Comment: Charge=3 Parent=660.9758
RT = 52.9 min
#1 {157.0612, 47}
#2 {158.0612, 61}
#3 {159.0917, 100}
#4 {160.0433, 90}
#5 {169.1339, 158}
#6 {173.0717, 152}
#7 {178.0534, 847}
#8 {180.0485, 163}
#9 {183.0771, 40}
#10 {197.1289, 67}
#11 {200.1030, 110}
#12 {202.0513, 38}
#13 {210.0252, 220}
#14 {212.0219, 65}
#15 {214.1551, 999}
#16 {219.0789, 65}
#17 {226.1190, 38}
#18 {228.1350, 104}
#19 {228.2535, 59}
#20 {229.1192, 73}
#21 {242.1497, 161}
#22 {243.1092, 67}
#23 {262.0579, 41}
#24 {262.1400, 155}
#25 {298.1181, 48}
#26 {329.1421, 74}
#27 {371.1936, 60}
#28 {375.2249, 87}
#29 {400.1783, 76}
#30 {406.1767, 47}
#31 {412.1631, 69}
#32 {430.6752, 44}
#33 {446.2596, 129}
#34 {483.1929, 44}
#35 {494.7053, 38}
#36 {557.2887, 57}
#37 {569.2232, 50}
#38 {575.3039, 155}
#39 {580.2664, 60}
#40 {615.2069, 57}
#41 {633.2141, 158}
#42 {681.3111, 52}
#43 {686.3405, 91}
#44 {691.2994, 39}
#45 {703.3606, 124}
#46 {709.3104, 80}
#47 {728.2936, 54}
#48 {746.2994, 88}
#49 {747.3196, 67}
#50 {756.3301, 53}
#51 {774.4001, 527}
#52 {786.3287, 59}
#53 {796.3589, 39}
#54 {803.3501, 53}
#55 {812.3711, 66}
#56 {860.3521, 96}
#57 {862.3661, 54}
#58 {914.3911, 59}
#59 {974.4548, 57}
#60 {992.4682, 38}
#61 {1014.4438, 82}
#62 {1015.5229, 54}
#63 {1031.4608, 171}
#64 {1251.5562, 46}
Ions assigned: 1031.4608 is y9, 242.1497 is b2, 371.1936 is b3, 228.1350 is y2-H2O, 229.1192 is y2-NH3, 1014.4438 is y9-NH3, 796.3589 is b7-NH3, 214.1551 is a2, 159.0917 is imm. W
Rank 1: [Carbamidomethyl]-ALEWNAAHPSKDDENQV, probability 0.40 or another sequence or form, probability 0.60
Precursor neutral mass: 1979.906 Da

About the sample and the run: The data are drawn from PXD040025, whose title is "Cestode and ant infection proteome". The analysed material came from Temnothorax nylanderi. enzyme=trypsin. Fragmentation was carried out by HCD, with Q Exactive HF as the instrument.